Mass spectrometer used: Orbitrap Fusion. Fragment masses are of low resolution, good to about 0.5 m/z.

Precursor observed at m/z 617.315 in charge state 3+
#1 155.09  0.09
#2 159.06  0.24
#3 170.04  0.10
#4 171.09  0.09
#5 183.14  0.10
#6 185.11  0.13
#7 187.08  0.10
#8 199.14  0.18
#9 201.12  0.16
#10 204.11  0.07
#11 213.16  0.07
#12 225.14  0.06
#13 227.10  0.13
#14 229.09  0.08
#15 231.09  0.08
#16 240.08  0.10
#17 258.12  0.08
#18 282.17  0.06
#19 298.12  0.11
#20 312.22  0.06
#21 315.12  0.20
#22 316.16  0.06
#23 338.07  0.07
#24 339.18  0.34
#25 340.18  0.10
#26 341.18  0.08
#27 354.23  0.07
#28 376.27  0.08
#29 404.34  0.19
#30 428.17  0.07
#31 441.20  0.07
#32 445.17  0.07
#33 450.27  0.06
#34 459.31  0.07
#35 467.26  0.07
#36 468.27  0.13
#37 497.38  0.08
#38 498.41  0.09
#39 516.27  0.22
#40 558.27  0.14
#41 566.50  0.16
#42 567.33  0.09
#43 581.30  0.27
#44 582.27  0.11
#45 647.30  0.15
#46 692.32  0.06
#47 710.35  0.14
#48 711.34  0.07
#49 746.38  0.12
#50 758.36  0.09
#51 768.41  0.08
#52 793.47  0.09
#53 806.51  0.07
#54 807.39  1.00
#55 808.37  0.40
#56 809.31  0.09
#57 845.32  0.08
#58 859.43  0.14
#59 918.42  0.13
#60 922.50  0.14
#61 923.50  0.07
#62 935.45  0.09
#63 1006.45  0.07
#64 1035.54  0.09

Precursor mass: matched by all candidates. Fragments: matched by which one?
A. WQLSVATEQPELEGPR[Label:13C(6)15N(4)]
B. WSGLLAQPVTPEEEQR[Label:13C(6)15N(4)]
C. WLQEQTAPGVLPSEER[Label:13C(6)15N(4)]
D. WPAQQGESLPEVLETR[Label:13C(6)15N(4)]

A. The number of matched b and y ions is 13 for A, 2 for B, 4 for C and 1 for D.

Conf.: near certain
Fragment assignments: y7 = 807.39, y7 M+1 = 808.37, y3 = 339.18, y5 = 581.30, immonium W = 159.06, b2 = 315.12, y7++ = 404.34, y6 = 710.35, y4 = 468.27, y1 = 185.11, y8-NH3 = 918.42, b2-NH3 = 298.12, y5 M+1 = 582.27, y3++ = 170.04, y8 = 935.45, a7 = 758.36, y14++ or b7-H2O = 768.41, y8-H2O++ = 459.31, b3 = 428.17, y6 M+1 = 711.34, y4-H2O = 450.27, y2 = 282.17